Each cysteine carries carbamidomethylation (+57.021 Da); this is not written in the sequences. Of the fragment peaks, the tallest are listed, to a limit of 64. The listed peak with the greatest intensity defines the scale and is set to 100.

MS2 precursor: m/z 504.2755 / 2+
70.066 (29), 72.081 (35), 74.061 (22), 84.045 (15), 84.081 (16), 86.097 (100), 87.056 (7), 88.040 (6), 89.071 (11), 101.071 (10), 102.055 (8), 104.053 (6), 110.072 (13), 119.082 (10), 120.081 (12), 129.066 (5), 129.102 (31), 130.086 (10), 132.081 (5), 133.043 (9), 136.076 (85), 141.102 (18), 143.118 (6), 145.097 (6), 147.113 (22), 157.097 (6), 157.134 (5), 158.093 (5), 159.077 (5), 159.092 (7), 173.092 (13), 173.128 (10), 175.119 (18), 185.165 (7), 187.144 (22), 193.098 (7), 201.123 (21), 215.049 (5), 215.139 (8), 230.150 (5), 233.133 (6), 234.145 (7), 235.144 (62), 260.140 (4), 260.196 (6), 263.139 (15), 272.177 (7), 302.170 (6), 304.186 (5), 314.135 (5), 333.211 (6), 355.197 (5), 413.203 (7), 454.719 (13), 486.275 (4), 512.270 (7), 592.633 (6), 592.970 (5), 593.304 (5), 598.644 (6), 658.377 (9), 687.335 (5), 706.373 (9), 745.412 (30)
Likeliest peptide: YVSPEVVSK
Probability: 65%
Lower-ranked matches: none of these, probability 35%
Measured neutral mass: 1006.536 Da
Matched peaks: immonium P 70.07, immonium V 72.08, immonium E-H2O 84.05, immonium K-NH3 84.08, immonium E 102.06, y1-H2O+ 129.10, y1-NH3+ 130.09, immonium Y 136.08, y1+ 147.11, y2+ 234.15, a2+ 235.14, b2+ 263.14, internal-SPE 314.14, y3+ 333.21, internal-VSPE 413.20, internal-PEVVS 512.27, y6+ 658.38, y7+ 745.41

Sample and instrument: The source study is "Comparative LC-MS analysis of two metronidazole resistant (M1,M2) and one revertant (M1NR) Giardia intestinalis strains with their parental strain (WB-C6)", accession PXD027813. This one is from Giardia lamblia ATCC 50803. Proteomic comparison of two UV-mutagenesis-derived, in vitro selected metronidazole-resistant Giardia intestinalis lines (M1, M2) and a spontaneous sensitive revertant (M1NR) with their parental line WB-C6, to find changes underlying metronidazole resistance. Four replicates per line were grown without metronidazole; M1 was also grown with 20 µM metronidazole. Sample details: material: trophozoite cells; medium: TYI-S-33; strain: WB-C6; genotype: parental, metronidazole sensitive. The digest was prepared with trypsin. How were the spectra acquired? On Q Exactive Plus, using HCD.